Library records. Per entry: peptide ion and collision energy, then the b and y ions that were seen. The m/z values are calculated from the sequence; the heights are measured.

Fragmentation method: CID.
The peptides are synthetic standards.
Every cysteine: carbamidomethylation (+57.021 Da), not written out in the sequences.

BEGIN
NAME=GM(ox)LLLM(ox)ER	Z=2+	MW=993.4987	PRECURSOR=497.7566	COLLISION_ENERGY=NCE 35
564.281 [9999][y4] 790.449 [7377][y6] 677.365 [7114][y5] 318.148 [4484][b3] 431.232 [4272][b4] 451.197 [3996][y3]
205.064 [3176][b2] 544.316 [2517][b5] 304.162 [1714][y2] 691.352 [1142][b6] 820.394 [742][b7] 469.246 [705][y7++]
175.119 [501][y1] 395.728 [299][y6++] 339.186 [232][y5++] 282.644 [44][y4++]
END

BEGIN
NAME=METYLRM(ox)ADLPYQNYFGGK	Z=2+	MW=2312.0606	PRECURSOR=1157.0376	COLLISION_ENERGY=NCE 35
1127.486 [9999][b9] 1186.589 [8788][y10] 1073.505 [7065][y9] 1240.570 [5205][b10] 1628.745 [921][b13] 1026.963 [889][b16++]
1026.996 [889][y17++] 813.389 [878][y7] 1500.686 [871][b12] 685.330 [822][y6] 1055.474 [710][b17++] 976.452 [677][y8]
976.472 [677][y16++] 794.387 [677][b6] 1905.851 [646][b15] 1012.459 [592][b8] 408.224 [590][y4] 1301.616 [562][y11]
1083.985 [461][b18++] 571.287 [400][y5] 941.422 [324][b7] 1742.788 [303][b14] 1091.517 [295][y18++] 894.941 [277][y15++]
669.315 [254][b11++] 1372.653 [229][y12] 1519.689 [211][y13] 953.429 [200][b15++] 1337.623 [162][b11] 638.285 [154][b5]
1675.790 [133][y14] 838.398 [126][y14++] 871.897 [120][b14++] 750.847 [111][b12++] 760.348 [103][y13++] 525.201 [59][b4]
1788.874 [35][y15] 537.256 [34][y9++] 651.312 [31][y11++] 564.247 [14][b9++]
END

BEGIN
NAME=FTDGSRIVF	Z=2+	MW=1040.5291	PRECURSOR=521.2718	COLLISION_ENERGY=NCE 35
793.420 [9999][y7] 876.457 [7485][b8] 438.732 [7016][b8++] 777.389 [4157][b7] 249.123 [3410][b2] 166.086 [2519][y1]
678.393 [2137][y6] 265.155 [1608][y2] 389.198 [1332][b7++] 421.172 [975][b4] 664.305 [957][b6] 894.468 [869][y8]
364.150 [799][b3] 447.738 [703][y8++] 621.372 [680][y5] 534.340 [585][y4] 508.204 [229][b5] 397.214 [177][y7++]
378.239 [169][y3] 332.656 [137][b6++] 311.190 [25][y5++]
END

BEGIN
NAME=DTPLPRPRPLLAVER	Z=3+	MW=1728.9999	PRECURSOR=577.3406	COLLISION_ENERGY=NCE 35
524.271 [9999][b5] 778.451 [4520][b14++] 797.488 [1838][y7] 757.470 [1334][y13++] 467.267 [952][b8++] 713.930 [762][b13++]
652.401 [744][y11++] 700.435 [725][y6] 525.825 [666][y9++] 175.119 [580][y1] 587.351 [273][y5] 664.396 [263][b12++]
474.267 [242][y4] 680.373 [183][b6] 708.944 [182][y12++] 399.248 [160][y7++] 217.082 [131][b2] 403.230 [95][y3]
628.877 [88][b11++] 427.219 [70][b4] 933.526 [67][b8] 477.298 [61][y8++] 294.179 [53][y5++] 314.135 [50][b3]
304.162 [41][y2] 777.425 [35][b7] 515.793 [29][b9++] 389.216 [24][b7++] 603.875 [24][y10++] 350.721 [23][y6++]
237.637 [19][y4++] 1050.642 [12][y9] 807.994 [4][y14++] 1030.579 [4][b9] 1143.663 [3][b10]
END

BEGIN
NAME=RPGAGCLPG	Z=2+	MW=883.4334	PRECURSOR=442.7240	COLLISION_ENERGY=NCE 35
712.356 [9999][b7] 173.092 [5390][y2] 405.208 [2273][b8++] 356.682 [1263][b7++] 599.272 [460][b6] 286.176 [361][y3]
254.161 [318][b2] 631.287 [176][y7] 311.183 [173][b3] 382.220 [93][b4] 300.140 [52][b6++] 503.228 [41][y5]
574.265 [7][y6] 220.124 [7][b5++] 728.340 [5][y8]
END

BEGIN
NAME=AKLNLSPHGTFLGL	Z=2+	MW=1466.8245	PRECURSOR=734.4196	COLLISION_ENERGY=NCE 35
640.362 [9999][b12++] 841.457 [5991][y8] 928.489 [5239][y9] 627.382 [4597][b6] 668.872 [3823][b13++] 583.819 [3713][b11++]
540.350 [2488][b5] 1268.700 [2240][y12] 861.494 [2186][b8] 1155.616 [1909][y11] 744.404 [1802][y7] 1019.563 [1224][b10]
1041.573 [1125][y10] 724.435 [1002][b7] 1166.632 [992][b11] 607.345 [561][y6] 918.516 [546][b9] 698.901 [501][y13++]
510.285 [407][b10++] 427.266 [399][b4] 313.223 [375][b3] 550.324 [361][y5] 449.276 [341][y4] 302.207 [290][y3]
634.854 [208][y12++] 1279.716 [148][b12] 431.251 [125][b8++] 459.761 [111][b9++] 521.290 [104][y10++] 464.748 [51][y9++]
1336.737 [28][b13] 421.232 [26][y8++]
END

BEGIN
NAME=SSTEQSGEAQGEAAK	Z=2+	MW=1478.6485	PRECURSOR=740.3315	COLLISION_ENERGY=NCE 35
947.443 [9999][y10] 860.411 [8949][y9] 674.347 [7031][y7] 475.251 [6327][y5] 1075.501 [4523][y11] 603.310 [4311][y6]
653.299 [3830][y13++] 1005.412 [3230][b10] 1191.476 [3081][b12] 289.187 [2927][y3] 1333.550 [2433][b14] 1262.513 [2287][b13]
806.316 [2256][b8] 620.252 [2086][b6] 803.389 [1975][y8] 533.220 [1963][b5] 877.353 [1705][b9] 602.776 [1638][y12++]
405.162 [953][b4] 1204.544 [870][y12] 538.254 [799][y11++] 418.230 [646][y4] 677.274 [539][b7] 218.150 [472][y2]
1062.433 [413][b11] 696.815 [294][y14++] 1305.592 [292][y13] 474.225 [149][y10++] 276.119 [147][b3] 402.198 [90][y8++]
430.709 [40][y9++]
END

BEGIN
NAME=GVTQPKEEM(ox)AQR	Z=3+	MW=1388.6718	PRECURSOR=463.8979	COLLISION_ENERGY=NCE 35
617.298 [9999][y10++] 502.745 [9408][y8++] 566.774 [1899][y9++] 386.203 [1031][b4] 390.171 [775][y6++] 157.097 [771][b2]
258.145 [587][b3] 374.215 [471][y3] 508.740 [308][b9++] 435.222 [268][b8++] 521.250 [221][y4] 608.287 [175][b11++]
544.258 [104][b10++] 175.119 [101][y1] 483.256 [100][b5] 303.178 [90][y2] 454.219 [88][y7++] 650.293 [79][y5]
261.129 [78][y4++] 325.650 [73][y5++] 779.335 [56][y6] 306.179 [43][b6++] 869.436 [39][b8] 611.351 [30][b6]
187.611 [22][y3++] 740.394 [16][b7] 1004.483 [8][y8] 1087.509 [7][b10] 152.092 [6][y2++] 1016.472 [2][b9]
END

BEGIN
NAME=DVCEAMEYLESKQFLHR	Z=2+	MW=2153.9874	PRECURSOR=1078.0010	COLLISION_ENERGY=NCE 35
915.516 [9999][y7] 1320.706 [8105][y10] 1020.487 [7900][y16++] 1044.558 [7558][y8] 1157.643 [6713][y9] 700.389 [4599][y5]
1449.749 [4206][y11] 970.953 [3940][y15++] 828.484 [2959][y6] 826.417 [2802][y13++] 572.330 [2680][y4] 1580.789 [2234][y12]
998.359 [2066][b8] 835.296 [1577][b7] 790.898 [1533][y12++] 1980.883 [1339][b16] 1111.443 [1267][b9] 575.213 [1202][b5]
425.262 [1119][y3] 1651.826 [1045][y13] 1240.486 [1000][b10] 1583.672 [909][b13] 706.253 [756][b6] 725.378 [486][y11++]
1327.518 [474][b11] 504.176 [468][b4] 312.178 [430][y2] 1730.740 [428][b14] 1843.824 [388][b15] 1780.869 [337][y14]
792.339 [331][b13++] 660.857 [304][y10++] 375.133 [255][b3] 990.945 [193][b16++] 922.416 [175][b15++] 579.325 [152][y9++]
1455.613 [145][b12] 522.783 [65][y8++] 728.310 [64][b12++] 1940.899 [53][y15]
END

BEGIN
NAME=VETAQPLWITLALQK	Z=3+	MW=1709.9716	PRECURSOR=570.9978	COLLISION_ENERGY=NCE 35
673.424 [9999][y6] 691.414 [7568][y12++] 459.293 [6240][y4] 543.340 [5497][y9++] 486.797 [4365][y8++] 786.508 [3313][y7]
388.255 [3103][y3] 337.216 [2495][y6++] 572.377 [2114][y5] 393.758 [2048][y7++] 529.262 [1819][b5] 741.938 [1588][y13++]
972.588 [1586][y8] 925.478 [1357][b8] 401.203 [1186][b4] 739.398 [947][b7] 275.171 [944][y2] 330.166 [792][b3]
806.459 [746][y14++] 229.118 [251][b2] 1038.562 [209][b9] 230.150 [166][y4++] 1139.609 [79][b10] 1323.731 [29][b12]
END